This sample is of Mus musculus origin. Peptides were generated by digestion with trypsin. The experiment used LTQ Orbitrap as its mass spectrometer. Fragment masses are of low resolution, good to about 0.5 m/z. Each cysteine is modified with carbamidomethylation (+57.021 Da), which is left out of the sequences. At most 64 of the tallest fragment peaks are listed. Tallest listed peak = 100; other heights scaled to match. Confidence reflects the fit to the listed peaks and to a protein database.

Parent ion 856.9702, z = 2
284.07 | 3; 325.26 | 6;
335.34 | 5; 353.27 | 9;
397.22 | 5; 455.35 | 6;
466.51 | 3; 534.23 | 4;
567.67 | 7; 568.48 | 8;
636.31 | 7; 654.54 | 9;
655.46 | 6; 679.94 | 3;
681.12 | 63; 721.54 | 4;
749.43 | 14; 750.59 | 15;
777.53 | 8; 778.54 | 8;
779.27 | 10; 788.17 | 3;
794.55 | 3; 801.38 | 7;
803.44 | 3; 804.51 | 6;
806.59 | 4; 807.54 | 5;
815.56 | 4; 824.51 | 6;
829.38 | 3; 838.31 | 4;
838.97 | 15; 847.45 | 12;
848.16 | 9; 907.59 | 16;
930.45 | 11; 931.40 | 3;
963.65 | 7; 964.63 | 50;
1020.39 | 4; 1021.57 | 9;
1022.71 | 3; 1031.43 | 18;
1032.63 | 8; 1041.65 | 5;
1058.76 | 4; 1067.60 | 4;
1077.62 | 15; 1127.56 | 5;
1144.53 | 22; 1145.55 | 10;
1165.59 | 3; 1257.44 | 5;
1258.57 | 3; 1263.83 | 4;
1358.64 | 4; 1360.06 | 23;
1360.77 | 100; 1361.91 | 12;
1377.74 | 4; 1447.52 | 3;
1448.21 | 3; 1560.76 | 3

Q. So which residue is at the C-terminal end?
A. Residue: lysine (K).

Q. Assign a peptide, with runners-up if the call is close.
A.
1) VGPVPWLGPQTDEAIK[+6.0201]	99%

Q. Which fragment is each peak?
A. y12 1360.77, y12²⁺ 681.12, y9 964.63, y8 907.59, y10 1077.62, b7 749.43, y12 M+1 1361.91, y14²⁺ 779.27, precursor-H2O²⁺ 848.16, b4 353.27, b6 636.31, a4 325.26, b4-H2O 335.34, y15²⁺ 807.54, y11 1263.83, b13-H2O 1358.64, b8 806.59, b15 1560.76

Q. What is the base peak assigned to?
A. It is y12 at m/z 1360.77: the last 12 residues (PWLGPQTDEAIK), charge 1+.

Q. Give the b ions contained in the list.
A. b4, b6, b7, b8 and b15.

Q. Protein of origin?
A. Ferrochelatase, mitochondrial (Fech, P22315), residues 304 to 319.

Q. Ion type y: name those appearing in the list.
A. y8, y9, y10, y11, y12, y14 and y15.